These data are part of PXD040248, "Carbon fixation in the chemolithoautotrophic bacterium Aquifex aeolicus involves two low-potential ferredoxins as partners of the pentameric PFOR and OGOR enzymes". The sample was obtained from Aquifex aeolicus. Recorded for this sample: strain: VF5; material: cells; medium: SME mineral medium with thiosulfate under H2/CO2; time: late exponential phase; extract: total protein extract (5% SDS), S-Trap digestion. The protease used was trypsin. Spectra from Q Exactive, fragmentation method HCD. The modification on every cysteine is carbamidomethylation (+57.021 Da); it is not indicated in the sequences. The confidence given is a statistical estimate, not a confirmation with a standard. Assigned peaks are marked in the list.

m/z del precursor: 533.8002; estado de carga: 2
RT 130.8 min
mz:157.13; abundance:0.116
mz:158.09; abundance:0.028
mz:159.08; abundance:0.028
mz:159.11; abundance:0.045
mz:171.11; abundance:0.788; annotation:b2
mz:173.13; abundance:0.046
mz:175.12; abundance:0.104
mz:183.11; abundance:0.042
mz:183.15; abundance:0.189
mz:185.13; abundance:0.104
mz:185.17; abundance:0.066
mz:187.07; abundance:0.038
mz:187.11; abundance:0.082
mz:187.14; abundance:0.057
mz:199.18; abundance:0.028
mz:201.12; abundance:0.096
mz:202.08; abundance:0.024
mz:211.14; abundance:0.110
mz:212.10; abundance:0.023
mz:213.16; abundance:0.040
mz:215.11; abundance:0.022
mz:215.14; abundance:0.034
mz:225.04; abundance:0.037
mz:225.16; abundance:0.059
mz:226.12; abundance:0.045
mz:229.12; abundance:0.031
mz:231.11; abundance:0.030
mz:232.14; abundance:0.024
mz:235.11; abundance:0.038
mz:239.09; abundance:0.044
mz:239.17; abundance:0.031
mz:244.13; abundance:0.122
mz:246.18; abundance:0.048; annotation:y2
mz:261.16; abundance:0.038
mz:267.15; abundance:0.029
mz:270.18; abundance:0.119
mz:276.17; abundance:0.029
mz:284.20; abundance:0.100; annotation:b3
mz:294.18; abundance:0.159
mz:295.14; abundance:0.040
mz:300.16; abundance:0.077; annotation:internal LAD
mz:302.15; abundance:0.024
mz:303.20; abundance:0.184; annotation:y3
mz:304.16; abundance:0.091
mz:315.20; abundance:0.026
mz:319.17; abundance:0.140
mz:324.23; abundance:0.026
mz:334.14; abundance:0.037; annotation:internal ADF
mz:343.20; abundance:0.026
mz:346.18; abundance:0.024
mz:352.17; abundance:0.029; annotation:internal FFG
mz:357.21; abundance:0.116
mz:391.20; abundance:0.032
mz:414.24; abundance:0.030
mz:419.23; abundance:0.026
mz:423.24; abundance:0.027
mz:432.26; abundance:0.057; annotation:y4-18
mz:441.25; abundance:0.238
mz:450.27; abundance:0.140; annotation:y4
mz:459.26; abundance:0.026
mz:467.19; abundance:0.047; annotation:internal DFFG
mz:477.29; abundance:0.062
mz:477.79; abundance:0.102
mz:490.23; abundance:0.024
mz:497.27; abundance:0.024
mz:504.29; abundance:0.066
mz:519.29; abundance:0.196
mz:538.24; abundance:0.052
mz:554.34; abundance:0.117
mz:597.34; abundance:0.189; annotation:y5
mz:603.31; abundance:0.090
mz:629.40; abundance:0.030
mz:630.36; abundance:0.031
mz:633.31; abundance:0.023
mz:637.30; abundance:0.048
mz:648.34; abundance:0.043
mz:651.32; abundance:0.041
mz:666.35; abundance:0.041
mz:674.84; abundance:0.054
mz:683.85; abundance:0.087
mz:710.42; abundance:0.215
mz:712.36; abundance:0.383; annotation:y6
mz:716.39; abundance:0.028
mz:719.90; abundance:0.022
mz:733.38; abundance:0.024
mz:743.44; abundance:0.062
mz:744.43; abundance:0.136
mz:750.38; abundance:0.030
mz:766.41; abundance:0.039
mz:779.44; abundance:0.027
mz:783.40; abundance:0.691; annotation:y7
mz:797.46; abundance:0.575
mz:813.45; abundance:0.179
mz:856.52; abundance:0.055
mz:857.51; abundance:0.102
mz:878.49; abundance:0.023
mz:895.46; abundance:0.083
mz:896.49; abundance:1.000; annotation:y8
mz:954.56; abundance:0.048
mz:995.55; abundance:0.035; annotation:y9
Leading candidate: AVLADFFGVK
Estimated probability: 99%
Lower-ranked matches: none found
Modifications: none
Calculated monoisotopic mass: 1065.5859 Da
Matched intensity: 39%
Bond coverage: 8 of 9
From protein: Histidinol-phosphate aminotransferase (hisC, O67857)
Organism: Aquifex aeolicus
Measured neutral mass: 1065.586 Da
Probable co-eluting peptide: GLVSGVIFFK, charge 2, m/z 533.82; its peaks: b3 270.18, y2 294.18, b4 357.21, b5 414.24, y3 441.25, y6 710.42, y7 797.46